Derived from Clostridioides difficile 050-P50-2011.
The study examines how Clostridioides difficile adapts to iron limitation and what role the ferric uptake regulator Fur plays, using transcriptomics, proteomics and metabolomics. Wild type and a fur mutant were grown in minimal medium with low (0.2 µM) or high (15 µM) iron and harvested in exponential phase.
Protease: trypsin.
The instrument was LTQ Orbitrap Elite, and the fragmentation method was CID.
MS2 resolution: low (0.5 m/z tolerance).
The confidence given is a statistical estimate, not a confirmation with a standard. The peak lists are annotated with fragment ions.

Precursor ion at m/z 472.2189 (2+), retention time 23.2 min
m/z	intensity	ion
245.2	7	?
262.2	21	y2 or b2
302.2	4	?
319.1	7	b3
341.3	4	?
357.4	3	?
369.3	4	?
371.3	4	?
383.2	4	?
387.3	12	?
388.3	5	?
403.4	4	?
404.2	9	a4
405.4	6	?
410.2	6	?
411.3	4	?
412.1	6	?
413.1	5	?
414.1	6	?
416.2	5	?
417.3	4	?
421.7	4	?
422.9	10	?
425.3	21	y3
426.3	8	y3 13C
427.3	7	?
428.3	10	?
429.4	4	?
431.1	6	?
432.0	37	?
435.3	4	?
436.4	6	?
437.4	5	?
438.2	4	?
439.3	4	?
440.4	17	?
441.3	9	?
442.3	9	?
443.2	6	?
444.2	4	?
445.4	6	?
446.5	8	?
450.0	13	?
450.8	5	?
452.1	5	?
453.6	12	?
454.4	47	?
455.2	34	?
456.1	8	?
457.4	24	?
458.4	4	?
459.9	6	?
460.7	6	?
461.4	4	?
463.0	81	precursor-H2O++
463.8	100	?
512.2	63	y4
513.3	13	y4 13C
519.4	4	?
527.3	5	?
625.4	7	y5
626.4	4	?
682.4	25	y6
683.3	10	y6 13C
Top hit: M(+15.99)NGISYSR
Posterior probability: 0.98
Modifications: oxidation on M1; Molecular formula: C38H62N12O14S; Bond coverage: 4 of 7; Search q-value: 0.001; Protein match: Large ribosomal subunit protein bL20 (rplT, Q189N4); Position in protein: 71-78; Taxon: Clostridioides difficile; Residues the ladder does not order: M1-N2, Y6-R8